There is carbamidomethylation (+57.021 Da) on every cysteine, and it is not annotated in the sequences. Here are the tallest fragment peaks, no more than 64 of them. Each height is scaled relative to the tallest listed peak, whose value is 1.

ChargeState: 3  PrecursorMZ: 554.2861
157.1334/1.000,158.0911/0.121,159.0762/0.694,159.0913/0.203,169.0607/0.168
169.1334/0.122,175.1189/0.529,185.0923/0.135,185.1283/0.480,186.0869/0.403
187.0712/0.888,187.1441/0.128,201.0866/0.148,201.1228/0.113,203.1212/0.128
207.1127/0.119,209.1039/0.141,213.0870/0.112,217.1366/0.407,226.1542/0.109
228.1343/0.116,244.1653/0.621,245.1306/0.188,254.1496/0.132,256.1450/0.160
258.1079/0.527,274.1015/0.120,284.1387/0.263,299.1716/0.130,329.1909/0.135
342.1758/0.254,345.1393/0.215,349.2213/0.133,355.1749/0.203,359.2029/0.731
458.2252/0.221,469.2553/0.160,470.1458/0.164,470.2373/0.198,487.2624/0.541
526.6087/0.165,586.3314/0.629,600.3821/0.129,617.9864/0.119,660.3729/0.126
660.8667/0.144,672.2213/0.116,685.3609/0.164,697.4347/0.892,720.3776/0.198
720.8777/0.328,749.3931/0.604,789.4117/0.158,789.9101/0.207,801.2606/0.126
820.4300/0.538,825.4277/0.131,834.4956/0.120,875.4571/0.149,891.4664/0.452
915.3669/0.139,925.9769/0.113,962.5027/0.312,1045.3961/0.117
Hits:
- ALGSSPWAAAYVQPSR (99%)
Precursor mass error: -0.3 ppm; Backbone bonds with an ion: 9 of 15; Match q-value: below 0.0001; From protein: Glycine--tRNA ligase alpha subunit (glyQ, Q5LTQ8); Location: 51-66; Protein's organism: Ruegeria pomeroyi
Interpreted peaks:
mz,ion
175.1189,y(1)
359.2029,y(3)
487.2624,y(4)
586.3314,y(5)
749.3931,y(6)
820.4300,y(7)
891.4664,y(8)
962.5027,y(9)
185.1283,b(2)
158.0911,y(1)-NH3
342.1758,y(3)-NH3
469.2553,y(4)-H2O
470.2373,y(4)-NH3
157.1334,a(2)
355.1749,int PWA
159.0913,imm. W
Probable co-eluting peptide: ISGEALMGDQGFGLHPPTVKR (4+), giving b(2) 201.1228, b(5) 458.2252, y(5) 600.3821, y(6) 697.4347, y(7) 834.4956

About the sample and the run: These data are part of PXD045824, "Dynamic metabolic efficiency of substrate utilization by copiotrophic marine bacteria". Species in the dataset: Alteromonas macleodii and Ruegeria pomeroyi DSS-3. Experimental condition: strain: DSS-3; material: cells; medium: glucose + acetate. The digest was prepared with trypsin. Instrument = Orbitrap Fusion.